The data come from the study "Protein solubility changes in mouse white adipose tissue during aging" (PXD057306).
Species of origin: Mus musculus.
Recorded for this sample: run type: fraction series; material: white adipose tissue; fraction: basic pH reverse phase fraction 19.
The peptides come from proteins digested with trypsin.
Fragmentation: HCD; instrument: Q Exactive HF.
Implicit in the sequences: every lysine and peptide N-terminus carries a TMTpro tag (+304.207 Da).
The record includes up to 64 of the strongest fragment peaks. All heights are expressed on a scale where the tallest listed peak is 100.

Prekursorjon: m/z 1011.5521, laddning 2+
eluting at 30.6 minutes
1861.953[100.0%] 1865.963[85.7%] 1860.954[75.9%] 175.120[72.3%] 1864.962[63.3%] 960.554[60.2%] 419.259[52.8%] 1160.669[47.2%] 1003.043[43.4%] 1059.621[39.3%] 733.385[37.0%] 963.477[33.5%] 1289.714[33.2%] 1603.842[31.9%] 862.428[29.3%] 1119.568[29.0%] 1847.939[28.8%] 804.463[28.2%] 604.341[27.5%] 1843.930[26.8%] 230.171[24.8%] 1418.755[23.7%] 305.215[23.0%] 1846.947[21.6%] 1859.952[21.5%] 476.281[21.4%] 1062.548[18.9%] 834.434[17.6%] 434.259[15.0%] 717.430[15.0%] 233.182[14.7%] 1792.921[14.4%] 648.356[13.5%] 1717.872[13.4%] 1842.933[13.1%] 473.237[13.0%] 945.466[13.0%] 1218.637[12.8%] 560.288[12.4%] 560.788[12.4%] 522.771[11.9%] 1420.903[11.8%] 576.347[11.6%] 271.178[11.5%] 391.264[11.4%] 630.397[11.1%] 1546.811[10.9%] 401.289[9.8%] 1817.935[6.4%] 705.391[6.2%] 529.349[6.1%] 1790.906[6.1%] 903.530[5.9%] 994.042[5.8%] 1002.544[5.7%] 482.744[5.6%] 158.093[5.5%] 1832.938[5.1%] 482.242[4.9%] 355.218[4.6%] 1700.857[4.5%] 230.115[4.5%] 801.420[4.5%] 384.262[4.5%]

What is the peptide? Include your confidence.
{"NGQEETVGVSSTQLIR": "firm, 99%"}

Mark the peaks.
175.120 (y1); 401.289 (y3); 529.349 (y4); 630.397 (y5); 717.430 (y6); 804.463 (y7); 903.530 (y8); 960.554 (y9); 1059.621 (y10); 1160.669 (y11); 1289.714 (y12); 1418.755 (y13); 1546.811 (y14); 1603.842 (y15); 419.259 (b1); 476.281 (b2); 604.341 (b3); 733.385 (b4); 862.428 (b5); 963.477 (b6); 1062.548 (b7); 1119.568 (b8); 1218.637 (b9); 158.093 (y1-NH3); 271.178 (y2-NH3); 384.262 (y3-NH3); 945.466 (b6-H2O); 1717.872 (b14-NH3); 391.264 (a1); 576.347 (a3); 705.391 (a4); 834.434 (a5); 1002.544 (prec-H2O(2+)); 1003.043 (prec-NH3(2+)); 230.115 (int. TQ); 305.215 (cleaved tag)

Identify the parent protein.
H-2 class II histocompatibility antigen, A-D beta chain (H2-Ab1, P01921), residues 162 to 177; the same sequence is also encoded elsewhere (other genes: 12).

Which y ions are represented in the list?
y1, y3, y4, y5, y6, y7, y8, y9, y10, y11, y12, y13, y14 and y15.

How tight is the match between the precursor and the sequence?
The m/z calculates to 1011.5430, so the error is +9.0 ppm.

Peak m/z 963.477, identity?
The peak at m/z 963.477 is assigned to b6, which represents the first 6 residues (NGQEET), charge 1+.